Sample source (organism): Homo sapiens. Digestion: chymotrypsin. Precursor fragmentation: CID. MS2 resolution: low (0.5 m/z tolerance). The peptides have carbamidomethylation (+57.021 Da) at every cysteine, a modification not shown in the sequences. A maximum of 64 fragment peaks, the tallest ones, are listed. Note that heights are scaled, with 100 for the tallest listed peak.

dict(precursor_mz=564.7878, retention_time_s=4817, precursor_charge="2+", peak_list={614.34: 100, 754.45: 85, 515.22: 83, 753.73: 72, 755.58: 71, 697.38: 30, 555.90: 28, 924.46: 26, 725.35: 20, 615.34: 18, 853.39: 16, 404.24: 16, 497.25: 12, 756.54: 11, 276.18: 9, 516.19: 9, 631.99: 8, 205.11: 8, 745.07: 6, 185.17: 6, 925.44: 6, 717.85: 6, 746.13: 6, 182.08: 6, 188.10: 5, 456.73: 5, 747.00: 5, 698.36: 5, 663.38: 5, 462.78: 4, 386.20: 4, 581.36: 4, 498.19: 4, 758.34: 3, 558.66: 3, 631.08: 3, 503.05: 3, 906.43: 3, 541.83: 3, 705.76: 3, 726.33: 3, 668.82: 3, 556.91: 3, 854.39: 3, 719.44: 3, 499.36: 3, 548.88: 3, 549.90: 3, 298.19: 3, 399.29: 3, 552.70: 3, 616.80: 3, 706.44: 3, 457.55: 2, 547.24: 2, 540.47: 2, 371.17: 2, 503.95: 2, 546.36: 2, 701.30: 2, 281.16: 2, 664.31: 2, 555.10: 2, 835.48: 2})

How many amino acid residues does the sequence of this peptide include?
Residue count: 10.

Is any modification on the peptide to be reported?
No modification to report.

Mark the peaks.
205.11: y1, 276.18: y2, 371.17: b3, 386.20: y3-H2O, 404.24: y3, 497.25: b5-H2O, 515.22: b5, 516.19: b5 isotope, 555.90: precursor-H2O^2, 614.34: y5, 615.34: y5 isotope, 697.38: a7, 701.30: y6, 725.35: b7, 726.33: b7 isotope, 758.34: y7, 835.48: b8-H2O, 853.39: b8, 854.39: b8 isotope, 906.43: b9-H2O, 924.46: b9, 925.44: b9 isotope

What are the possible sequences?
LQEGSPIQAW
P(correct): 99%

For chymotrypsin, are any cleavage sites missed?
1 (after L1).